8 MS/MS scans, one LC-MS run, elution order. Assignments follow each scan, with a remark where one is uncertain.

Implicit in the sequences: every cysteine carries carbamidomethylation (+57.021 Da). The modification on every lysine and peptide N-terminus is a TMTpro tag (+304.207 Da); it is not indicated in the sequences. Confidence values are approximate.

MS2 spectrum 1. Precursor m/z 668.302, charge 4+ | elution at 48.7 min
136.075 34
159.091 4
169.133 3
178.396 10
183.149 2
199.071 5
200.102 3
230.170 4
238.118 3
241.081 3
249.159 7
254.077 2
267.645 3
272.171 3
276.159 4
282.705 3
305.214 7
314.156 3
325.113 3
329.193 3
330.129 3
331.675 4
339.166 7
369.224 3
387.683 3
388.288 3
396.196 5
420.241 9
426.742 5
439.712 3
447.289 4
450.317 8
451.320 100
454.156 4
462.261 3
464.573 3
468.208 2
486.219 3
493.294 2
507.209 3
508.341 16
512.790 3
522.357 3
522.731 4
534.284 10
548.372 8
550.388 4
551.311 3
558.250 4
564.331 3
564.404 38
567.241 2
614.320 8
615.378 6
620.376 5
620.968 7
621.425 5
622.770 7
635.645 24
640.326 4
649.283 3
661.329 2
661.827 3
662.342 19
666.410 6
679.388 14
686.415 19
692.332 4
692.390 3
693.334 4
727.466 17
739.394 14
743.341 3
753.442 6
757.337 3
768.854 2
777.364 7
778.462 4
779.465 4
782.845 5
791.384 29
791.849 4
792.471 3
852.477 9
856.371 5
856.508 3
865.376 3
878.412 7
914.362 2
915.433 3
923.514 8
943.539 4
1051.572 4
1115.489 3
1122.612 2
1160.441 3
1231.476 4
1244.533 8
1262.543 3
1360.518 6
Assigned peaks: y1 +K = 451.320; y2 +I = 564.404; y2 2+ = 282.705; y3 +Y = 727.466; y4 +E = 856.508; y5 +S = 943.539; b1 +D = 420.241; b2 +N = 534.284; b3 +Q = 662.342; b4 +E = 791.384; b5 +S = 878.412; b7 +S[+79.9663]D = 1160.441; b8 +A = 1231.476; b9 +E = 1360.518; b9-H3PO4 = 1262.543; imm Y = 136.075; tag ion = 305.214
Top hit: DNQESS[+79.9663]DAELS[+79.9663]SSEYIK, probability 50%; or DNQESS[+79.9663]DAELSS[+79.9663]SEYIK, probability 30%
Neutral mass: 2669.179 Da

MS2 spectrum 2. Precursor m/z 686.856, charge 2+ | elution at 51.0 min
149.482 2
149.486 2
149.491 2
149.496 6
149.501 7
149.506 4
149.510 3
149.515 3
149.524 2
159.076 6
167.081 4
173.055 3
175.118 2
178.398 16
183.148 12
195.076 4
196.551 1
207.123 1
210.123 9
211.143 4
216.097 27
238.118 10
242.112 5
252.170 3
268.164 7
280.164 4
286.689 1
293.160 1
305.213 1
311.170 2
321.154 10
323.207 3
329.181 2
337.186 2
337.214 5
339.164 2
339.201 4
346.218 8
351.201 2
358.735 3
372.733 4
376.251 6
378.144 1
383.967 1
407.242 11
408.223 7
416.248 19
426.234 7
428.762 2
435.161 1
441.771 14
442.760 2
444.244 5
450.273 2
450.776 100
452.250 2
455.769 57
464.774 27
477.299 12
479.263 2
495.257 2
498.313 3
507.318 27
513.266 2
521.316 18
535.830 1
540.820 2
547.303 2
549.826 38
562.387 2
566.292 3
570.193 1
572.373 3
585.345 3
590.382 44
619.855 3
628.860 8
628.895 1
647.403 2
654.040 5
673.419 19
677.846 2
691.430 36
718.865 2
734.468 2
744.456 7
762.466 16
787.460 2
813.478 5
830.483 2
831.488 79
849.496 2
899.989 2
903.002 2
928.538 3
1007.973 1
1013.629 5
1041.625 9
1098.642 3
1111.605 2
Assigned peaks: y5 = 444.244; b1 +A = 376.251; b2 +T = 477.299; b3 +L = 590.382; b4 +T = 691.430; b5 +A = 762.466; y2-H2O = 159.076; y3-H2O = 216.097; y4-H2O = 329.181; y5-H2O = 426.234; y6-H3PO4 = 513.266; b3-H2O = 572.373; b4-H2O = 673.419; b5-H2O = 744.456; b6-H3PO4 = 831.488; b7-H3PO4 = 928.538; b8-H3PO4 = 1041.625; b9-H3PO4 = 1098.642; a3 = 562.387; a5 = 734.468; parent-H2O 2+ = 677.846; int PLG = 268.164; int PLGA = 339.201; int S[+79.9663]PL = 378.144; int S[+79.9663]PLG = 435.161; tag ion = 305.213
Top hit: ATLTAS[+79.9663]PLGAS, probability 99%
Formula: C50[13C]7H99N12[15N]2O22P; Neutral mass: 1371.697 Da; Order not shown by the fragments: P7-S11

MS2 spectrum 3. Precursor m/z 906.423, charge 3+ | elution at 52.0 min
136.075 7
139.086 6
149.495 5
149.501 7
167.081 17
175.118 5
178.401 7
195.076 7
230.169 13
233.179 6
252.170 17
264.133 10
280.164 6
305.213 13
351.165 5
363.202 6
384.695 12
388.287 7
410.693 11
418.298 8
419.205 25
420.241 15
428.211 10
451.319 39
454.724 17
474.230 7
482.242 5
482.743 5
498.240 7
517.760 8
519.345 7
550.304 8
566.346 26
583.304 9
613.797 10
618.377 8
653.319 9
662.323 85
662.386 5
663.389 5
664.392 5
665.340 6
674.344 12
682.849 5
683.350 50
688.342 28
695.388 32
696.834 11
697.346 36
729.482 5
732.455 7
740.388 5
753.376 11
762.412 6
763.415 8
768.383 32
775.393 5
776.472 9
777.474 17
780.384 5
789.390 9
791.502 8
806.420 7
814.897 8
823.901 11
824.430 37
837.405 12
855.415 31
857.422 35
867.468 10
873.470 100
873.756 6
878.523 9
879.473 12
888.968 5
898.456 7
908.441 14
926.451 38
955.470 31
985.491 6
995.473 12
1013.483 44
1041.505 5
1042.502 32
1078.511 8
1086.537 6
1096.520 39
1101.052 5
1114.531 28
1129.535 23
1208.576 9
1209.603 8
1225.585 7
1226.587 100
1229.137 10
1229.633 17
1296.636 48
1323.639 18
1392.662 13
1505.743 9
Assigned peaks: y1 +K = 451.319; y2 +D = 566.346; y3 +E = 695.388; y4 +E = 824.430; y5 +M = 955.470; y6 +S = 1042.502; y7 +S = 1129.535; y8 +P = 1226.587; y8 2+ = 613.797; y9 +P = 1323.639; y9 2+ = 662.323; b1 +D = 420.241; b2 +Y = 583.304; b3 +N = 697.346; b4 +A = 768.383; b5 +S = 855.415; b6 +A = 926.451; b7 +S = 1013.483; b8 +T = 1114.531; y4-H2O = 806.420; y8-H2O = 1208.576; y9-H2O 2+ = 653.319; y10-H3PO4 = 1392.662; y10-H3PO4 2+ = 696.834; y11-H3PO4 = 1505.743; y11-H3PO4 2+ = 753.376; b5-H2O = 837.405; b6-H2O = 908.441; b7-H2O = 995.473; b8-H2O = 1096.520; b9-H2O = 1209.603; b10-H3PO4 = 1296.636; a4 = 740.388; a6 = 898.456; a7 = 985.491; a8 = 1086.537; parent-H3PO4 3+ = 873.756; imm Y = 136.075; tag ion = 305.213
Top hit: DYNASASTIS[+79.9663]PPSSMEEDK, probability 99%
Formula: C99[13C]14H180N23[15N]4O45PS; Neutral mass: 2716.247 Da; Order not shown by the fragments: I9-S10

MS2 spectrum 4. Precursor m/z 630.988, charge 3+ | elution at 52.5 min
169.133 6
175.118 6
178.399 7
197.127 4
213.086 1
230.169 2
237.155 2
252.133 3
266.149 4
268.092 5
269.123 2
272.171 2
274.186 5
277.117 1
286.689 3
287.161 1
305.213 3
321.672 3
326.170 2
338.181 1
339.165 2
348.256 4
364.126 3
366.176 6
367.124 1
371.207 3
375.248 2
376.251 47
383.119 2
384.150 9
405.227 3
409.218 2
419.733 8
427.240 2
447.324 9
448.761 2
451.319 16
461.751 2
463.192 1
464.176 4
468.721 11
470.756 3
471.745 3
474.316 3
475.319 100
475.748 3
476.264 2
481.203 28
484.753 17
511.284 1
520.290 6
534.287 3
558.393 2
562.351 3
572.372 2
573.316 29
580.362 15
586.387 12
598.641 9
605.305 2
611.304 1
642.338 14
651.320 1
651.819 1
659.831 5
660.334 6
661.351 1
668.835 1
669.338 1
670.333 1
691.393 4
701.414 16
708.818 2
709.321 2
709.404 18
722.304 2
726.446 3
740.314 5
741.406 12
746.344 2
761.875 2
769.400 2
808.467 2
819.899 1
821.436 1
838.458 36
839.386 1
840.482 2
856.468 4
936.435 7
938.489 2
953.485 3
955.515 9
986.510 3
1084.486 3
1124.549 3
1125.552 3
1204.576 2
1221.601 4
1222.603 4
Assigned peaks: y1 +R = 175.118; y2 +V = 274.186; y3 +M = 405.227; y4 +A = 476.264; y5 +P = 573.316; y5 2+ = 287.161; y6 +S[+79.9663] = 740.314; y7 +V = 839.386; y8 +P = 936.435; y8 2+ = 468.721; y13 2+ = 708.818; b1 +A = 376.251; b2 +V = 475.319; b3 +P = 572.372; b5 +PG = 726.446; b6 +N = 840.482; b7 +D = 955.515; y6-H3PO4 = 642.338; y6-H2O = 722.304; y6-H3PO4 2+ = 321.672; y7-H3PO4 = 741.406; y7-H3PO4 2+ = 371.207; y8-H3PO4 = 838.458; y8-H3PO4 2+ = 419.733; y9-H3PO4 = 953.485; y11-H3PO4 = 1124.549; y12-H3PO4 = 1221.601; y12-H3PO4 2+ = 611.304; y13-H3PO4 2+ = 659.831; b7-NH3 = 938.489; a1 = 348.256; a2 = 447.324; int VP-CO = 169.133; int VP = 197.127; int DP = 213.086; int PPG = 252.133; int PGN = 269.123; int PVS[+79.9663] = 364.126; int PPGN = 366.176; int PGND = 384.150; int PPGND = 481.203; tag ion = 305.213; y13-H3PO4 2+ isotope = 660.334; y13 2+ isotope = 709.321; y11-H3PO4 isotope = 1125.552; y12-H3PO4 isotope = 1222.603
Top hit: AVPPGNDPVS[+79.9663]PAMVR, probability 99%
Formula: C73[13C]7H133N20[15N]2O26PS; Neutral mass: 1889.942 Da; Order not shown by the fragments: P4-G5

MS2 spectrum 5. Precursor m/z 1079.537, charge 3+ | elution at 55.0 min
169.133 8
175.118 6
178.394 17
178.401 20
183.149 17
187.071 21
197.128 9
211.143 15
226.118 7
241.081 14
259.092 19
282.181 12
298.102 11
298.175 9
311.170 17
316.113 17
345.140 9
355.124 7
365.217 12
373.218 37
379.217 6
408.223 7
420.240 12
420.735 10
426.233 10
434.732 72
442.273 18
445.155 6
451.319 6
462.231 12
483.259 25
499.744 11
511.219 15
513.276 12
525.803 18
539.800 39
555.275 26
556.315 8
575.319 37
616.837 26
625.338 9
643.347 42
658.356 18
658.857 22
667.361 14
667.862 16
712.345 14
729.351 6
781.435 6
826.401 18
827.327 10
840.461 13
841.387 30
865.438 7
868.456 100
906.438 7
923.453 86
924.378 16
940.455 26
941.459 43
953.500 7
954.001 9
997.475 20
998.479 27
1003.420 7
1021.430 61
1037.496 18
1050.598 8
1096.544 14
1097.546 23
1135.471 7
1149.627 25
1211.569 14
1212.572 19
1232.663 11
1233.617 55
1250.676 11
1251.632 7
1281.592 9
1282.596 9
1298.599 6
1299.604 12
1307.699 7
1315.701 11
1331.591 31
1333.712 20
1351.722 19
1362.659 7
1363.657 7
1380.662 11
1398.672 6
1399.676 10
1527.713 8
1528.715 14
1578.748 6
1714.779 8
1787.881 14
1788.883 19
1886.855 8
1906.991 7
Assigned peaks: y1 +R = 175.118; y3 +PT = 373.218; y7 = 827.327; y8 +P = 924.378; y9 +P = 1021.430; y9 2+ = 511.219; y10 +N = 1135.471; y12 +PV = 1331.591; b1 +H = 442.273; b3 +GG = 556.315; b4 +S = 643.347; b6 +PQ = 868.456; b6 2+ = 434.732; b7 2+ +P = 483.259; b8 2+ +L = 539.800; b9 +A = 1149.627; b9 2+ = 575.319; b10 +T = 1250.676; b11 +T = 1351.722; b13 2+ +PL = 781.435; b16 2+ +SQE = 953.500; y5-H3PO4 = 513.276; y7-H3PO4 = 729.351; y8-H3PO4 = 826.401; y9-H3PO4 = 923.453; y9-H2O = 1003.420; y9-H3PO4 2+ = 462.231; y10-H3PO4 = 1037.496; y12-H3PO4 = 1233.617; y13-H3PO4 = 1362.659; y17-H3PO4 = 1787.881; b4-H2O = 625.338; b10-H2O = 1232.663; b10-H2O 2+ = 616.837; b11-H2O = 1333.712; b11-H2O 2+ = 667.361; a6 = 840.461; int PV-CO = 169.133; int PL-CO = 183.149; int PV = 197.128; int PL = 211.143; int PQ = 226.118; int PLA = 282.181; int PLS = 298.175; int PVN = 311.170; int SQE = 345.140; int PVNP = 408.223; int PLSQ = 426.233; int PLSQE = 555.275; b11-H2O 2+ isotope = 667.862; b16 2+ isotope = 954.001; y13-H3PO4 isotope = 1363.657; y17-H3PO4 isotope = 1788.883
Top hit: HGGSPQPLATTPLSQEPVNPPSEAS[+79.9663]PTR, probability 99%
Formula: C130[13C]7H220N37[15N]2O49P; Neutral mass: 3235.589 Da; Order not shown by the fragments: P5-Q6, P12-L13, S14-E16, P17-V18, S22-S25, P26-T27

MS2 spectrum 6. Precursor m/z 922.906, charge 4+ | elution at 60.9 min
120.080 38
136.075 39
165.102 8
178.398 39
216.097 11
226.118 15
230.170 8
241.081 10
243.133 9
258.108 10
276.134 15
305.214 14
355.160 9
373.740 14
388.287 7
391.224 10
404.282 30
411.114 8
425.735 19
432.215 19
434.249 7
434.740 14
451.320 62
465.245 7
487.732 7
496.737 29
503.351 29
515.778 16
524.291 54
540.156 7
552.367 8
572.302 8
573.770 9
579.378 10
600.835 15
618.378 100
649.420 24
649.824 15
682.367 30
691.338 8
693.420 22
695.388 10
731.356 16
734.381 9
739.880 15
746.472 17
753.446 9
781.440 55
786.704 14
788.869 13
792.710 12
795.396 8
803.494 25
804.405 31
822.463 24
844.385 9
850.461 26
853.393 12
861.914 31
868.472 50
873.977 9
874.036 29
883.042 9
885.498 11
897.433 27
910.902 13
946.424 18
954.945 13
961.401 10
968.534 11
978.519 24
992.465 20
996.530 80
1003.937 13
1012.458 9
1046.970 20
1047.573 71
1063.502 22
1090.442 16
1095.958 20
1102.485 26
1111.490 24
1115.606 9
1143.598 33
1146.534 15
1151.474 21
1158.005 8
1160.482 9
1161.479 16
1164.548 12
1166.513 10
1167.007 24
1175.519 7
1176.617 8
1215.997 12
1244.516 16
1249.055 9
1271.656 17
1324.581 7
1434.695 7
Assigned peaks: y1 +K = 451.320; y2 +T = 552.367; y3 +P = 649.420; y4 +P = 746.472; y4 2+ = 373.740; y5 +G = 803.494; y9 2+ = 649.824; y10 2+ +Y = 731.356; y11 2+ +D = 788.869; y12 2+ +E = 853.393; y13 2+ +D = 910.902; y14 2+ +A = 946.424; y15 2+ +D = 1003.937; b1 +V = 404.282; b2 +V = 503.351; b3 +D = 618.378; b4 +Y = 781.440; b5 +S = 868.472; b6 +Q = 996.530; b7 +F = 1143.598; b8 +Q = 1271.656; y9-H3PO4 2+ = 600.835; y10-H3PO4 2+ = 682.367; y11-H3PO4 2+ = 739.880; y12-H3PO4 2+ = 804.405; y12-H2O 2+ = 844.385; y13-H3PO4 2+ = 861.914; y14-H3PO4 2+ = 897.433; y15-H3PO4 2+ = 954.945; y16-H3PO4 2+ = 1012.458; y17-H3PO4 2+ = 1095.958; y18-H3PO4 2+ = 1160.482; b5-H2O = 850.461; b6-H2O = 978.519; a4 = 753.446; a6 = 968.534; a7 = 1115.606; int SQ = 216.097; int QE = 258.108; int QF = 276.134; imm F = 120.080; imm Y = 136.075; tag ion = 305.214
Top hit: VVDYSQFQES[+79.9663]DDADEDYGRDS[+79.9663]GPPTK, probability 99%
Formula: C139[13C]14H230N34[15N]4O63P2; Neutral mass: 3687.595 Da; Order not shown by the fragments: E9-D11, G18-S21

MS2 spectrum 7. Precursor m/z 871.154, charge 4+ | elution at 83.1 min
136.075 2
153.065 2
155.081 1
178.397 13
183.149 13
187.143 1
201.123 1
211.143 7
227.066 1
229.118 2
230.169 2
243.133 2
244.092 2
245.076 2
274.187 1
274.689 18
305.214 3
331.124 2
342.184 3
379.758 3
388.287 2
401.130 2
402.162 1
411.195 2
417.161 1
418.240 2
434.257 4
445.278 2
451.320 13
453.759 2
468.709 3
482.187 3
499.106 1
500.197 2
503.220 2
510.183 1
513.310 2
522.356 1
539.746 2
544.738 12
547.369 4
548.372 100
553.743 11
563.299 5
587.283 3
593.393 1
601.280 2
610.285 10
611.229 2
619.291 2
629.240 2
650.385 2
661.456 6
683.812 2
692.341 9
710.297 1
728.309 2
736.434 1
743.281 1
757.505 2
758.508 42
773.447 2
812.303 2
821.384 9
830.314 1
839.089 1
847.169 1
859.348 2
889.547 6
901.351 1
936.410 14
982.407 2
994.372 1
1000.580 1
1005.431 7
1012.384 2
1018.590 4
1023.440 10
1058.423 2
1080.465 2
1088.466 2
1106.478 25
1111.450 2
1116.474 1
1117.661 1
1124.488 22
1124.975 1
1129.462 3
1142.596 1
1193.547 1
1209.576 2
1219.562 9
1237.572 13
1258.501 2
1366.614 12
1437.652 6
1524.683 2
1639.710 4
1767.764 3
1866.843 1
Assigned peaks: y1 +K = 451.320; y2 +P = 548.372; y2 2+ = 274.689; y3 +L = 661.456; y4 +P = 758.508; y4 2+ = 379.758; y5 +M = 889.547; y5 2+ = 445.278; y6 +E = 1018.590; y7 +V = 1117.661; b1 +E = 434.257; b2 +E = 563.299; b3 +E = 692.341; b4 +E = 821.384; b5 +D = 936.410; b6 +S = 1023.440; b7 +T = 1124.488; b8 +I = 1237.572; b9 +E = 1366.614; b10 +A = 1437.652; b11 +S = 1524.683; b12 +D = 1639.710; b13 +Q = 1767.764; b14 +V = 1866.843; y6-H2O = 1000.580; b6-H2O = 1005.431; b7-H2O = 1106.478; b8-H2O = 1219.562; a8 = 1209.576; int PL-CO = 183.149; int TV = 201.123; int PL = 211.143; int ED-H2O = 227.066; int VE = 229.118; int IE = 243.133; int DQ = 244.092; int ED = 245.076; int SDQ = 331.124; int MPL = 342.184; int ASDQ = 402.162; int S[+79.9663]DDT = 499.106; tag ion = 305.214
Top hit: EEEEDSTIEASDQVS[+79.9663]DDTVEMPLPK, probability 80%; or EEEEDSTIEASDQVSDDT[+79.9663]VEMPLPK, probability 20%
Neutral mass: 3480.587 Da

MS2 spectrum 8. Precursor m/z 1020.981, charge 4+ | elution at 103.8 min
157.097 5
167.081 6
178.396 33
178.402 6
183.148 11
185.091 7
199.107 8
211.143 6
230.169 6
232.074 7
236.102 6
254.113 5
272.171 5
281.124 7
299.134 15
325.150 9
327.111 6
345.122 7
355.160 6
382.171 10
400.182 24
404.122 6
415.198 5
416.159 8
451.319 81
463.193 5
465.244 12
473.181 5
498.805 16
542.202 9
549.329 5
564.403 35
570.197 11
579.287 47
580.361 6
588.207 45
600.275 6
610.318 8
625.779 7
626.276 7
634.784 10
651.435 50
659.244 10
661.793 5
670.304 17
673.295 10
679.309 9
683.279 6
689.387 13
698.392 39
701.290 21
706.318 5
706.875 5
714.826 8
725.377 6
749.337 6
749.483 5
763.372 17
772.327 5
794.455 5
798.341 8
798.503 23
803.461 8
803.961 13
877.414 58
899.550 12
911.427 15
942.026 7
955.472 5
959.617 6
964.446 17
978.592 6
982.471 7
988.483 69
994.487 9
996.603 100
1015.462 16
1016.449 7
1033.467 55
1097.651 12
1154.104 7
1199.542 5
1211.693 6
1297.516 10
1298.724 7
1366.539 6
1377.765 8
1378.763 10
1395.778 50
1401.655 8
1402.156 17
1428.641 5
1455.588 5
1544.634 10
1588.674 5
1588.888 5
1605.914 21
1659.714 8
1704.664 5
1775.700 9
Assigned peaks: y1 +K = 451.319; y2 +I = 564.403; y3 +S = 651.435; y4 +F = 798.503; y5 +T = 899.550; y6 +P = 996.603; y6 2+ = 498.805; y7 +T = 1097.651; y7 2+ = 549.329; y8 +N = 1211.693; y9 +S = 1298.724; y10 +P = 1395.778; y10 2+ = 698.392; y12 +PL = 1605.914; y12 2+ = 803.461; b1 +C = 465.244; b2 +N = 579.287; b4 +PS = 763.372; b5 +N = 877.414; b6 +S = 964.446; b12 = 1544.634; b13 +C = 1704.664; b14 +A = 1775.700; y6-H2O = 978.592; y10-H2O = 1377.765; y10-NH3 = 1378.763; y10-H2O 2+ = 689.387; y12-NH3 = 1588.888; y12-H2O 2+ = 794.455; b7-H3PO4 = 1033.467; b9-H2O = 1297.516; b11-H2O = 1455.588; int PS-CO = 157.097; int PS-H2O = 167.081; int LP-CO = 183.148; int PS = 185.091; int TP = 199.107; int LP = 211.143; int AC = 232.074; int NPS-H2O = 281.124; int NPS = 299.134; int PSC-H2O = 327.111; int PSC = 345.122; int PSNT = 400.182; int CAGD = 404.122; int CAPS = 416.159; int PSCAG = 473.181; int PSCAGD = 588.207; int PLPSNT = 610.318; y12 2+ isotope = 803.961
Top hit: CNPSNSS[+79.9663]PSSAACAPSCAGDLPLPSNTPTFSIK, probability 95%
Formula: C156[13C]14H273N42[15N]4O61PS3; Neutral mass: 4079.895 Da; Order not shown by the fragments: P3-S4, S7-A12, P15-L21, P22-L23

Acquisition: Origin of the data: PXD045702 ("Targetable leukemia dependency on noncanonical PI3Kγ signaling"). The sample derives from Homo sapiens. Experimental condition: extract: phosphopeptide enrichment (Fe-NTA). The protein sample was treated with trypsin for digestion. How were the spectra acquired? On Orbitrap Fusion Lumos, using HCD.